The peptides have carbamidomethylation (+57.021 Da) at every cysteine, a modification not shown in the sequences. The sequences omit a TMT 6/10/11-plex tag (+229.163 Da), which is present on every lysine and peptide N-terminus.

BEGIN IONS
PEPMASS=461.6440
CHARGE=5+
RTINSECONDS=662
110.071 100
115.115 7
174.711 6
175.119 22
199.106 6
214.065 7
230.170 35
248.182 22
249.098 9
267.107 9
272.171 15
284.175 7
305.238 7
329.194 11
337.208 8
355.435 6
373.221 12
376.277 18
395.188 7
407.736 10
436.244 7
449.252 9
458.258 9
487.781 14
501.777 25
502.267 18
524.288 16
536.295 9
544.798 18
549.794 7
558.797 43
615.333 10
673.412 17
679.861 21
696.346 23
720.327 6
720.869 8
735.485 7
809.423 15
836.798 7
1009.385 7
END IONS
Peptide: TRPTETSNLEHLGHETPR [0.99]
Mods: only the fixed ones
Elemental formula: C94[13C]4H159N30[15N]O33
Intensity explained: 66%
Cleavages seen: 12 of 17
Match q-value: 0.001
Source protein: N-acetylglucosamine-1-phosphotransferase subunit gamma (GNPTG, Q9UJJ9)
Taxon: Homo sapiens
Order not fixed by the main ion series: T1-E5, G13-H14
Peak assignments: imm. H at 110.071 | b8(2+) at 558.797 | intact tag at 230.170 | b7(2+) at 501.777 | y6 at 696.346 | y1 at 175.119 | b10(2+) at 679.861 | y4 at 502.267 | y7 at 809.423 | y2 at 272.171 | y3 at 373.221 | b9(2+) at 615.333 | b5(2+) at 407.736 | b6(2+) at 458.258 | internal-EH at 267.107 | internal-EH-H2O at 249.098 | b6-H2O(2+) at 449.252 | b8-H2O(2+) at 549.794 | b3-NH3(2+) at 284.175 | internal-PT at 199.106

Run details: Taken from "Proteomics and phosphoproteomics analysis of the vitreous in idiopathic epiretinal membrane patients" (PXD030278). Sample source (organism): Homo sapiens. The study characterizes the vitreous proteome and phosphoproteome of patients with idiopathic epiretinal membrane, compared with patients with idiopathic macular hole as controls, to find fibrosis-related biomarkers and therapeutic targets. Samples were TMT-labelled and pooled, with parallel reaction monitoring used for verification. Sample conditions: material: vitreous humor. Proteolysis was carried out with trypsin. Spectra were recorded on Orbitrap Exploris 480 using HCD fragmentation.